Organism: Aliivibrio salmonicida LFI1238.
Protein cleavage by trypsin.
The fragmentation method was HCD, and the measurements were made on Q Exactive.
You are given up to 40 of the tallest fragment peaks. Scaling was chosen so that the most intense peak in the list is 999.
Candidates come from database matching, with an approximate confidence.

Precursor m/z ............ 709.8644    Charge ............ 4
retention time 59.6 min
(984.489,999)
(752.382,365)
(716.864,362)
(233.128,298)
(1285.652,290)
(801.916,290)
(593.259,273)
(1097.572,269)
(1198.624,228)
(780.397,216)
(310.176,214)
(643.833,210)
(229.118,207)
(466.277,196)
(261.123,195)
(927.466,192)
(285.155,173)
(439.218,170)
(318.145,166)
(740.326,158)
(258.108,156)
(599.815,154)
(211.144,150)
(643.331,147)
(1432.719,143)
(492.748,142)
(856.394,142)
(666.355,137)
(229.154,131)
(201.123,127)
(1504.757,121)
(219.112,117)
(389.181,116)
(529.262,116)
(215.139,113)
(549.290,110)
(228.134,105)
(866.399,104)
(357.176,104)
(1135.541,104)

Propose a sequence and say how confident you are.
GLNPYYGLGAEVVAFSTIGFNAEYRK [99%]

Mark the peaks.
201.123 -> internal EV-CO | 215.139 -> internal TI | 219.112 -> internal AF | 228.134 -> internal LN | 229.118 -> internal EV | 233.128 -> internal PY-CO | 258.108 -> internal GAE | 261.123 -> internal PY | 285.155 -> b3 | 357.176 -> internal GAEV | 466.277 -> y3 | 492.748 -> y8²⁺ | 549.290 -> y9²⁺ | 599.815 -> y10²⁺ | 643.331 -> y11²⁺ | 643.833 -> y11²⁺ isotope | 666.355 -> y5 | 716.864 -> y12²⁺ | 752.382 -> y13²⁺ | 780.397 -> y6 | 801.916 -> y14²⁺ | 927.466 -> y7 | 984.489 -> y8 | 1097.572 -> y9 | 1135.541 -> b11 | 1198.624 -> y10 | 1285.652 -> y11 | 1432.719 -> y12

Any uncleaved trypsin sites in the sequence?
The number of missed sites is 1: after R25.

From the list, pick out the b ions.
b3 and b11.

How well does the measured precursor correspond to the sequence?
The theoretical m/z is 709.8631, which gives an error of +1.9 ppm.

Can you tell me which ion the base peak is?
The ion y8 accounts for m/z 984.489: the last 8 residues (GFNAEYRK), charge 1+.